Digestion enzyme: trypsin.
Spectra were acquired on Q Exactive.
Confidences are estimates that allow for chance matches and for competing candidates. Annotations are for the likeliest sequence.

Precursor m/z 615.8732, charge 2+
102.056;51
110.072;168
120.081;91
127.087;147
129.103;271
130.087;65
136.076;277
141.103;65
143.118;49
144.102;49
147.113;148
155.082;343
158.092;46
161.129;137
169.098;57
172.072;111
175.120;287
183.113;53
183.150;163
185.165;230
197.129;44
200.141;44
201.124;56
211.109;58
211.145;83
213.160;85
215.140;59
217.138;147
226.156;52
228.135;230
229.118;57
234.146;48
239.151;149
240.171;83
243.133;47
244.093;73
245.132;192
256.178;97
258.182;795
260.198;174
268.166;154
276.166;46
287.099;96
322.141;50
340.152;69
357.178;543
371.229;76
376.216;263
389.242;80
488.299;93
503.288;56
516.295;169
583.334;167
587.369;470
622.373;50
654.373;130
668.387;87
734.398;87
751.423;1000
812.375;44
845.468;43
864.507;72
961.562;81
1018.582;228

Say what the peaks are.
y1: 175.120
y5: 583.334
y6: 654.373
y7: 751.423
y7²⁺: 376.216
y8: 864.507
y9: 961.562
y10: 1018.582
b2: 213.160
y1-NH3: 158.092
y7-NH3: 734.398
a2: 185.165
int(LGP): 268.166
imm H: 110.072

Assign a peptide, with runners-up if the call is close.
{"VLGPLPAGTLHR": "very strong"}

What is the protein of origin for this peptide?
Uncharacterized protein (NCU09693, V5IL77), residues 93 to 104.

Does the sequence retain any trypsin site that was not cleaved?
It has none.